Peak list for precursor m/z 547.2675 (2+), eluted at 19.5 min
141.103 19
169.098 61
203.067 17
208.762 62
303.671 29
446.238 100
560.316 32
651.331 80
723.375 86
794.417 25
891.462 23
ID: SDPAYADKAR, probability 0.90
PTMs: none
Intensity explained: 68%
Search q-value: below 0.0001
Measured neutral mass: 1092.520 Da
Annotated peaks:
| m/z | ion |
|---|---|
| 141.103 | PA-CO internal |
| 169.098 | PA internal |
| 203.067 | b2 |
| 446.238 | y8^2 |
| 560.316 | y5 |
| 723.375 | y6 |
| 794.417 | y7 |
| 891.462 | y8 |

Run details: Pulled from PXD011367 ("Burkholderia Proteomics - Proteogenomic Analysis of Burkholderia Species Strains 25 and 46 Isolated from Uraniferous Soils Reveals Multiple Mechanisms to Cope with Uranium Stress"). Organism(s): Burkholderia sp. H5.7(2011). Sample conditions: strain: SRS-46; genome: SAMN08567954; material: cells; treatment: untreated (no uranium); dose: 0 µM uranium; time: 1 day; medium: 4 M medium with 0.04% yeast extract. Proteins were digested with trypsin. Note that the instrument was Q Exactive.